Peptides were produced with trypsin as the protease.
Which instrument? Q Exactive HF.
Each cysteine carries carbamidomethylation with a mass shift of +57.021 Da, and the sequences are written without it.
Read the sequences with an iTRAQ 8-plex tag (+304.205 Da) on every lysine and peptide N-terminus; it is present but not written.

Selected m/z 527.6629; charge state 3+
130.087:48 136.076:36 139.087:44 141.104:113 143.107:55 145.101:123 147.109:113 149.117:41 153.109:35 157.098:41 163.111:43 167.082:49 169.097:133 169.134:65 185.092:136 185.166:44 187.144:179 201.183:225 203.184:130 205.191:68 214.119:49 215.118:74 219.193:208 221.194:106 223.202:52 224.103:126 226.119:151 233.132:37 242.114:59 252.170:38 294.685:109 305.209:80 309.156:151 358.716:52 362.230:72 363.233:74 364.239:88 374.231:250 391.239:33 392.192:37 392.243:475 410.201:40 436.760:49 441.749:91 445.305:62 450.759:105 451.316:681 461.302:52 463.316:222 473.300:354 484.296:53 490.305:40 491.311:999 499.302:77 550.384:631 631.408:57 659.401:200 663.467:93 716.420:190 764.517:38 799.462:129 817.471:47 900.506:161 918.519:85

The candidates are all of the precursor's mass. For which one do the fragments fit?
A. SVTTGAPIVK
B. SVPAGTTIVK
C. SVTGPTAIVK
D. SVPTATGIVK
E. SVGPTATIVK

Option: B; peptide: SVPAGTTIVK. Matched b and y ions by option: 6 for A, 10 for B, 6 for C, 6 for D and 8 for E.

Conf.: 99%
Ion assignments:
* 169.097 = internal PA
* 226.119 = internal PAG
* 305.209 = tag ion
* 392.243 = b1
* 451.316 = y1
* 463.316 = a2
* 473.300 = b2-H2O
* 491.311 = b2
* 550.384 = y2
* 631.408 = a4
* 659.401 = b4
* 663.467 = y3
* 716.420 = b5
* 764.517 = y4
* 799.462 = b6-H2O
* 817.471 = b6
* 900.506 = b7-H2O
* 918.519 = b7